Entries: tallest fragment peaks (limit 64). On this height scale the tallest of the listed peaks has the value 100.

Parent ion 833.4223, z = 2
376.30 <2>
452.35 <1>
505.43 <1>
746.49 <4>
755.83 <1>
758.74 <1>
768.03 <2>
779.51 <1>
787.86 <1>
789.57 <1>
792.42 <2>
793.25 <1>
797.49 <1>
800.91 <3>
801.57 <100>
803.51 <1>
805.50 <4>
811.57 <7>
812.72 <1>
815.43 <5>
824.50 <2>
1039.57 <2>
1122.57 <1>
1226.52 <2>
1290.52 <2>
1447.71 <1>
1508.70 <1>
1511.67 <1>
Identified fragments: 376.30 y1 +K[+229.1629]
Candidate peptides:
1. [+229.1629]-SYM[+15.9949]GGC[+57.0215]FLEK[+229.1629] | 0.65

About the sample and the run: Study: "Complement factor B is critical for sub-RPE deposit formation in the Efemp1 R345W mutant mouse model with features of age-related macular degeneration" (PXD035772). The sample analysed here came from Mus musculus. The peptides come from proteins digested with trypsin. Instrument = Orbitrap Fusion Lumos; fragmentation = CID. Fragment masses are of low resolution, good to about 0.5 m/z.